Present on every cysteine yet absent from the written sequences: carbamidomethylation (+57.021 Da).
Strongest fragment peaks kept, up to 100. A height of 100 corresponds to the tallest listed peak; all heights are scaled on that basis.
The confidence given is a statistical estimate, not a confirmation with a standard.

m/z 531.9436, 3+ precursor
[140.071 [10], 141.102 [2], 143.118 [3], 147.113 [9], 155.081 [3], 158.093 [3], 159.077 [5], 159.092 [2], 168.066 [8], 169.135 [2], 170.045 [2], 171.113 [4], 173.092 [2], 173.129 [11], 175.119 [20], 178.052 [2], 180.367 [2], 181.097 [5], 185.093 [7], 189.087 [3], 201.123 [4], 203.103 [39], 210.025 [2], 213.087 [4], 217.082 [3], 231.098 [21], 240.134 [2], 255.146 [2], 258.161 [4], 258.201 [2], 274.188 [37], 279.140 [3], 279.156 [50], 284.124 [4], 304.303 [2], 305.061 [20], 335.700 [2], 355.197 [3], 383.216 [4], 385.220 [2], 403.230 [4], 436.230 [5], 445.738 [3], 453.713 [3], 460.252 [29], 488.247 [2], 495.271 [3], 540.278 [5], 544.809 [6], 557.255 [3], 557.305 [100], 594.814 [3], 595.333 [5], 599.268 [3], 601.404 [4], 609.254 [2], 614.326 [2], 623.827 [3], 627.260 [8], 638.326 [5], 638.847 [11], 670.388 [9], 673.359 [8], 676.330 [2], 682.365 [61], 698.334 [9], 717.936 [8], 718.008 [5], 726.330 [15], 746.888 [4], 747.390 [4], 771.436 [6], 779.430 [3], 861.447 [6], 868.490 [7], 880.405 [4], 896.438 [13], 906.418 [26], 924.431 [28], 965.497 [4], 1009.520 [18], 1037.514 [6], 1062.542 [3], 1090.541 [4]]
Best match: not identified
Neutral mass: 1592.809 Da

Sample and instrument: The origin of the sample is Mus musculus. Recorded for this sample: material: cerebrospinal fluid. Proteins were cut into peptides with trypsin. Measured on Q Exactive HF (HCD).